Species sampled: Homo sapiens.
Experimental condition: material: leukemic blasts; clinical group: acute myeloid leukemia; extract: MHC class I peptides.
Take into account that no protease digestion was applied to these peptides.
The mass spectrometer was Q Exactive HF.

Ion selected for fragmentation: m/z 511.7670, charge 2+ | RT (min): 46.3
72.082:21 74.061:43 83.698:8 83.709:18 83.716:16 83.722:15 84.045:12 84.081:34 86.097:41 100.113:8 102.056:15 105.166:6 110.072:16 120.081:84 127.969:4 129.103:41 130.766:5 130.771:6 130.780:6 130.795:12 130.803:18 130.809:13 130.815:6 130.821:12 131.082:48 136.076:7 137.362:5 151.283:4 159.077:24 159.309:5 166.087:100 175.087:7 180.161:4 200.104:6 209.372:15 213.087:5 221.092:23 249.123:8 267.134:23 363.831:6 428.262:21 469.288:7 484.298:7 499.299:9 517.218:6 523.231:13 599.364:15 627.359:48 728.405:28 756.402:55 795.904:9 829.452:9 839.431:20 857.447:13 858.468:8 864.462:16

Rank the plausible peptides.
SALRAQETF - 99%

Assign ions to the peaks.
166.087 (y1); 120.081 (F immonium); 756.402 (b7); 627.359 (b6); 131.082 (a2); 74.061 (T immonium); 86.097 (L/I immonium); 728.405 (a7); 159.077 (b2); 267.134 (y2); 428.262 (b4); 839.431 (b8-H2O); 864.462 (y7); 599.364 (a6); 102.056 (E immonium); 857.447 (b8); 84.045 (E-H2O immonium); 829.452 (a8); 499.299 (b5); 249.123 (y2-H2O); 469.288 (internal LRAQ); 200.104 (internal AQ)

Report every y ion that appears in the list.
y1, y2 and y7.